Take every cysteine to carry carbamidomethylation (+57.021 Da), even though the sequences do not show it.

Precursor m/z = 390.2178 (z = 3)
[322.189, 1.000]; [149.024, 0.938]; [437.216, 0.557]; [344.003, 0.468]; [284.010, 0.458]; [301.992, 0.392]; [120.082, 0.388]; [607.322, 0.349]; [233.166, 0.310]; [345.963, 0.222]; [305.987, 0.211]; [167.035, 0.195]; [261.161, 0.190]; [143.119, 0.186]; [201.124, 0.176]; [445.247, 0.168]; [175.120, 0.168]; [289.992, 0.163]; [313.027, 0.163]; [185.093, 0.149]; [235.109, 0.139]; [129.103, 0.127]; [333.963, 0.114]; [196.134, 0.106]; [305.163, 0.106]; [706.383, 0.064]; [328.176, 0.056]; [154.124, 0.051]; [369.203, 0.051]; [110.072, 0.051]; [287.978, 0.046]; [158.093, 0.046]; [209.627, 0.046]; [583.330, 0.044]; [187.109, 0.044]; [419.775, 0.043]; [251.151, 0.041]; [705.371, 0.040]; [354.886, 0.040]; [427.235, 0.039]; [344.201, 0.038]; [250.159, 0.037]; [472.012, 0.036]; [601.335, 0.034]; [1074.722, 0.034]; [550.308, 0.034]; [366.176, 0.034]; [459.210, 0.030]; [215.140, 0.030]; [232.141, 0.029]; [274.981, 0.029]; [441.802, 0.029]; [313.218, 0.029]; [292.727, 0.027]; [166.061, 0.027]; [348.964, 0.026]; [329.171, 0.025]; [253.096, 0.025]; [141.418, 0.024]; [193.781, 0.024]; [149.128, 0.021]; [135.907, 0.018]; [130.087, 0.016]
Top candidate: FITTVGIDFR
Match probability: 0.99
Molecular formula: C55H85N13O15
Monoisotopic mass: 1167.6288 Da
Precursor error: +2.4 ppm
Share of listed intensity explained: 38%
Backbone bonds with an ion: 5 of 9
Peak annotations:
- Imm-F, 120.082
- y1-NH3, 158.093
- y1, 175.120
- a2, 233.166
- b2, 261.161
- y2-NH3, 305.163
- y2, 322.189
- b3-H2O, 344.201
- y3, 437.216
- b4-H2O, 445.247
- b6-H2O, 601.335
- y5, 607.322

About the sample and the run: The specimen is from Homo sapiens. The proteins were cleaved with trypsin. Fragmented by HCD.